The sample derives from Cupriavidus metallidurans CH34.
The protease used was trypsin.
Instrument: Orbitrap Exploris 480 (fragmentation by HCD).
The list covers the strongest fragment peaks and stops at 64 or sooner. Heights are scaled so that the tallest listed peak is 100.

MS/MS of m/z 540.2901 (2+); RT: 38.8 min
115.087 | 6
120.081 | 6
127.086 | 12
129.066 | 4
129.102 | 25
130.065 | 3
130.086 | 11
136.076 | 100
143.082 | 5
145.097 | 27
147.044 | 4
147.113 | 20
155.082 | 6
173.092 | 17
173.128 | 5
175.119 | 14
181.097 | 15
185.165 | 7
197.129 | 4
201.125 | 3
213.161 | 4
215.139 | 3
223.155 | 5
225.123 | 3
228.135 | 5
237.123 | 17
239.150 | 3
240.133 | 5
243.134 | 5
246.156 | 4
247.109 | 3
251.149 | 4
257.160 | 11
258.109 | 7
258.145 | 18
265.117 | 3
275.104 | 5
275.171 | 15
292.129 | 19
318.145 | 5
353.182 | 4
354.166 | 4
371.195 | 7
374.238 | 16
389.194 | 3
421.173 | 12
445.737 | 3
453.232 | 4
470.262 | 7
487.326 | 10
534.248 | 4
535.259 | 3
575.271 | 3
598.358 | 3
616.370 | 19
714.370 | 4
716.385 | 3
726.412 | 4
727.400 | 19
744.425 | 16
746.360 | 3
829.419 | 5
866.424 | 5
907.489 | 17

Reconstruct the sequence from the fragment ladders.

The precursor appears at m/z 540.2901 with charge 2+; its neutral mass is 1078.566 Da.

y ions in order from the C-terminus, measured from water plus a proton (19.018):
y1 147.113: +128.095 = K
y2 275.171: +128.058 = Q
y3 374.238: +99.067 = V
y4 487.326: +113.088 = L/I
y5 616.370: +129.044 = E
y6 744.425: +128.055 = Q
y7 907.489: +163.064 = Y
Last y ion to whole peptide (MH+): 172.08 = perhaps A + T (order unknown)

From these steps alone: {172.08}YQELVQK. L is written for L/I.

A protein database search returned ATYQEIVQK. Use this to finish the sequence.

AT accounts for the 172.08 gap (calc. 172.085).
Peptide mass: 1078.566 Da (calculated).

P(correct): 99%
Assignments:
  129.10 y1-H2O
  130.09 y1-NH3
  136.08 Imm-Y
  145.10 a2
  147.11 y1
  155.08 b2-H2O
  173.09 b2
  185.17 internal IV-CO
  213.16 internal IV
  215.14 internal EI-CO
  225.12 internal EI-H2O
  228.14 internal VQ
  237.12 internal TY-CO
  243.13 internal EI
  247.11 internal TY-H2O
  257.16 y2-H2O
  258.11 internal QE
  258.15 y2-NH3
  265.12 internal TY
  275.17 y2
  292.13 internal YQ
  318.15 b3-H2O
  353.18 internal QEI-H2O
  371.20 internal QEI
  374.24 y3
  421.17 internal YQE
  445.74 y7-NH3^2+
  470.26 internal QEIV
  487.33 y4
  598.36 y5-H2O
  616.37 y5
  726.41 y6-H2O
  727.40 y6-NH3
  744.43 y6
  907.49 y7